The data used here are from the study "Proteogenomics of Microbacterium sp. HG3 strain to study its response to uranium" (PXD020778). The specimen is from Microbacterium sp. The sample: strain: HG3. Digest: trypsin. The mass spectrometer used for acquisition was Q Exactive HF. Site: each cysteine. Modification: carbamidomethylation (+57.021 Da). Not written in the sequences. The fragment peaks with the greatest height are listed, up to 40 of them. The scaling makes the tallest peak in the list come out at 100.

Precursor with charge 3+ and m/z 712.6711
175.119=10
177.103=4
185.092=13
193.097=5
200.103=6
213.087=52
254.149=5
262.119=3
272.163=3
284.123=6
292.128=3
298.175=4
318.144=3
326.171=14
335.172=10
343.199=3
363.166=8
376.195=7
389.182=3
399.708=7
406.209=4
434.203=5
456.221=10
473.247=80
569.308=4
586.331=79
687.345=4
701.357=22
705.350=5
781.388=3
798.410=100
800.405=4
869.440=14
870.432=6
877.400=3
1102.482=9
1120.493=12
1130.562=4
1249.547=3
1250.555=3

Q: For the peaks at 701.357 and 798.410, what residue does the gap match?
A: The difference is 97.053, which corresponds to proline (P), residue mass 97.053.

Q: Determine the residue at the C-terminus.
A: Arginine, R.

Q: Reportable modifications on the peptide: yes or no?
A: No modifications to list.

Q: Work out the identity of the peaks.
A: {"y1": 175.119, "y3": 376.195, "y4": 473.247, "y5": 586.331, "y6": 701.357, "y7": 798.410, "y7++": 399.708, "y8": 869.440, "y11": 1130.562, "b3": 200.103, "b4": 363.166, "b5": 434.203, "b8": 705.350, "b10": 877.400, "b13": 1120.493, "y4-NH3": 456.221, "y5-NH3": 569.308, "y7-NH3": 781.388, "b8-H2O": 687.345, "b13-H2O": 1102.482, "b14-H2O": 1249.547, "a4": 335.172, "a5": 406.209, "internal PS": 185.092, "internal PD": 213.087, "internal GGF": 262.119, "internal APD": 284.123, "internal AGY": 292.128, "internal LPS": 298.175, "internal PDL": 326.171, "internal ATGL": 343.199, "b14-H2O iso1": 1250.555}

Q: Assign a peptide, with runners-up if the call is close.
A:
1. AAGYATGLGDEGGFAPDLPSNR - almost certain, 99%

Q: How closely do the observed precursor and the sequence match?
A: The mass error is -0.2 ppm, as the calculated m/z is 712.6713.

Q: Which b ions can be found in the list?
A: b3, b4, b5, b8, b10 and b13.

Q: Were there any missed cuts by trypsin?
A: No site was missed.